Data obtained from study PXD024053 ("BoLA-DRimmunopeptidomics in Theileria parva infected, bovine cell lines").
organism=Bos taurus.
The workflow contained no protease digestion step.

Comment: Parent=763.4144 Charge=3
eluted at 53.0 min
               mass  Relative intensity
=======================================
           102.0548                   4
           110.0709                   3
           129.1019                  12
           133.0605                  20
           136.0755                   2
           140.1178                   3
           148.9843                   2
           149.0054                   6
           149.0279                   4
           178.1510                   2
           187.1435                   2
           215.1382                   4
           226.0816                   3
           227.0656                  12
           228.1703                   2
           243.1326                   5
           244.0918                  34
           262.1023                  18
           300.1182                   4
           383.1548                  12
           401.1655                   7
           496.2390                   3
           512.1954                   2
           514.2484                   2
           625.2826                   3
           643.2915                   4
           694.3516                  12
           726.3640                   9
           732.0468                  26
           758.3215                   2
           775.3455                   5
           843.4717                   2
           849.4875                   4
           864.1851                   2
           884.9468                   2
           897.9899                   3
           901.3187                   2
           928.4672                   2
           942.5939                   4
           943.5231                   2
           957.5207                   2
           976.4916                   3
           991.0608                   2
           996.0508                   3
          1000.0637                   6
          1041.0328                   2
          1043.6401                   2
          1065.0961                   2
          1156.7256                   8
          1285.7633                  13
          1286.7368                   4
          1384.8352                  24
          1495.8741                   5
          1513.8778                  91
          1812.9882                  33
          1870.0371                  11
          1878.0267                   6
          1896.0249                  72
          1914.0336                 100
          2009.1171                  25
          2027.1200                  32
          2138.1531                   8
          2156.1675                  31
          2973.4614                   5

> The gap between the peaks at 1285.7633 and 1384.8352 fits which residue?
The step is 99.0719; valine (V) has residue mass 99.0684 and matches it.

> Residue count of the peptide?
21 amino acid residues.

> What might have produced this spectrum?
VKTLTGKTITLEVEPSDTIEN - 99%

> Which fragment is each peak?
imm. E (102.0548), y1 (133.0605), internal-TL-CO (187.1435), internal-TL (215.1382), b2 (228.1703), internal-LE (243.1326), y2-H2O (244.0918), y2 (262.1023), internal-PSD (300.1182), internal-PSDT (401.1655), internal-PSDTI (514.2484), internal-PSDTIE (643.2915), y7-NH3 (758.3215), y7 (775.3455), b16 2+ (849.4875), b17-H2O 2+ (897.9899), b9 (942.5939), b18 2+ (957.5207), b10 (1043.6401), b11 (1156.7256), b12 (1285.7633), b13 (1384.8352), b14-H2O (1495.8741), b14 (1513.8778), b17 (1812.9882), b18-H2O (1896.0249), b18 (1914.0336), b19-H2O (2009.1171), b19 (2027.1200), b20-H2O (2138.1531), b20 (2156.1675)